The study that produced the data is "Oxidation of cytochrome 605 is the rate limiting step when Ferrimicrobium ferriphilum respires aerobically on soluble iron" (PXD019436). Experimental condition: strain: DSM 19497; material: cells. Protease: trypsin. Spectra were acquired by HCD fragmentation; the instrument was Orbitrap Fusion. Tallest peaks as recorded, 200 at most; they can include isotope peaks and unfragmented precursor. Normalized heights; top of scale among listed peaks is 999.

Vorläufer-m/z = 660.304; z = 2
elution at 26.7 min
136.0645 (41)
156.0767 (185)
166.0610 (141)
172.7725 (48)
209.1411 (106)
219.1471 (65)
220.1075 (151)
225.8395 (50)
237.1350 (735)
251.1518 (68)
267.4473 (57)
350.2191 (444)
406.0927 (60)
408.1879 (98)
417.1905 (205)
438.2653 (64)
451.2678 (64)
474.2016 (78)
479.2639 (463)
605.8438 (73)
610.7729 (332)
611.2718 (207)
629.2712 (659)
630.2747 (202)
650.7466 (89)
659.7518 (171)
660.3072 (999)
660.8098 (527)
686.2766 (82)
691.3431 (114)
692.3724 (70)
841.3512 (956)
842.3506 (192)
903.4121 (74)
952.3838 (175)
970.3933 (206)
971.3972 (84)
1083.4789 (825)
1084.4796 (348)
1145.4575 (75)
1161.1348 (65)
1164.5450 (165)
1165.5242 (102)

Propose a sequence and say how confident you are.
{"VHLEPDPDGGFH": 0.99}

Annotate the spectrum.
660.3072 precursor++, 841.3512 y8, 1083.4789 y10, 237.1350 b2, 629.2712 y6, 660.8098 precursor++ 13C, 479.2639 b4, 350.2191 b3, 1084.4796 y10 13C, 610.7729 y11++, 611.2718 y11++ 13C, 970.3933 y9, 417.1905 y4, 630.2747 y6 13C, 842.3506 y8 13C, 156.0767 y1, 952.3838 y9-H2O, 1164.5450 b11, 691.3431 b6, 209.1411 a2, 971.3972 y9 13C, 474.2016 internal PDGGF, 251.1518 internal HL, 451.2678 a4

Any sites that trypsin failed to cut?
It has none.

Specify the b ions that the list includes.
b2, b3, b4, b6 and b11.

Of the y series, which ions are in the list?
y1, y4, y6, y8, y9, y10 and y11.

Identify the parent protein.
Peroxiredoxin OsmC (osmC, A0A0D8FQ95), residues 85 to 96.